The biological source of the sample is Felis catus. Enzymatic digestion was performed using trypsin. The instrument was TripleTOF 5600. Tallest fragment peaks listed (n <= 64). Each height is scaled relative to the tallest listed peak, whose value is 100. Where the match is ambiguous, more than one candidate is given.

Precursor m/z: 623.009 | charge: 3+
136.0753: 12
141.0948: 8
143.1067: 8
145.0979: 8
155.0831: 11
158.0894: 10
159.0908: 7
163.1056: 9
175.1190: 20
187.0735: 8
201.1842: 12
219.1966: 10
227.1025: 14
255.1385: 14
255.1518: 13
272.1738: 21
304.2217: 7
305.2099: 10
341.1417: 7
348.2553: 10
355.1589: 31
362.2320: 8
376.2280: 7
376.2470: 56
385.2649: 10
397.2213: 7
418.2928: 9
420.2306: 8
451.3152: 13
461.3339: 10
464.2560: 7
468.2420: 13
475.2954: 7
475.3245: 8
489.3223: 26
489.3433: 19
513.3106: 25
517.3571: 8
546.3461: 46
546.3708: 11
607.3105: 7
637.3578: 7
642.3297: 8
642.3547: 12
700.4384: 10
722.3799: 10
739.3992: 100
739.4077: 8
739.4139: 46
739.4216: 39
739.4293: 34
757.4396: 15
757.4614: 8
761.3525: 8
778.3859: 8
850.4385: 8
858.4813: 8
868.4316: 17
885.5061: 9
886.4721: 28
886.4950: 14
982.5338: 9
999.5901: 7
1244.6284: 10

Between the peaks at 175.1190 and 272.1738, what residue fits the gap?
Measured gap 97.0548 versus residue mass 97.0528: a match to proline (P).

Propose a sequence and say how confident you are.
1) (+304.21)-ALGPGGELEPEQLPR (almost certain)

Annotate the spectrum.
y1 175.1190 | y2 272.1738 | y4 513.3106 | y5 642.3547 | y6 739.4077 | b1 376.2470 | b2 489.3433 | b3 546.3461 | b5 700.4384 | b6 757.4614 | b7 886.4950 | b8 999.5901 | y1-NH3 158.0894 | y6-NH3 722.3799 | y7-H2O 850.4385 | b6-H2O 739.4293 | a1 348.2553 | a2 461.3339 | int(PEQ) 355.1589 | int(PEQL) 468.2420

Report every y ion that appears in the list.
y1, y2, y4, y5 and y6.

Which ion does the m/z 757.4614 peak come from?
The signal at m/z 757.4614 is annotated b6: the first 6 residues (ALGPGG), charge 1+.